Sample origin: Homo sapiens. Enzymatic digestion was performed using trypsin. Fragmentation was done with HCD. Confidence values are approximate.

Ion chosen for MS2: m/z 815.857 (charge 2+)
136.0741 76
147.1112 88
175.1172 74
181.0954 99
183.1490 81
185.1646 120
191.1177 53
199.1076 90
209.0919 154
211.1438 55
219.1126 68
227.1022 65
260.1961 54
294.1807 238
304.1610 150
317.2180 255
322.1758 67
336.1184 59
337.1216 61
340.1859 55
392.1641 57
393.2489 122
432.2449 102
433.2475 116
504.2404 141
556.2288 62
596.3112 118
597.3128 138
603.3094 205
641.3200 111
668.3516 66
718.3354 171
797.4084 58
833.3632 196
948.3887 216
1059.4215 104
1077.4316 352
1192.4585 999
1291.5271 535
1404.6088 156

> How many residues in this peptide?
It contains 14 residues.

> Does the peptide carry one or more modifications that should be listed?
No, there is none to report.

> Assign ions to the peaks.
175.1172 = y1; 183.1490 = PI-CO internal; 199.1076 = a2; 209.0919 = b2-H2O; 211.1438 = PI internal; 227.1022 = b2; 304.1610 = y2; 322.1758 = b3-H2O; 340.1859 = b3; 504.2404 = y4; 603.3094 = y5; 718.3354 = y6; 833.3632 = y7; 948.3887 = y8; 1059.4215 = y9-H2O; 1077.4316 = y9; 1192.4585 = y10; 1291.5271 = y11; 1404.6088 = y12

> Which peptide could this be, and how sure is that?
  EPIVDEDDDVAEER (high)

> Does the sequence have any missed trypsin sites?
None present.

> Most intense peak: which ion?
The signal at m/z 1192.4585 is annotated y10: the last 10 residues (DEDDDVAEER), charge 1+.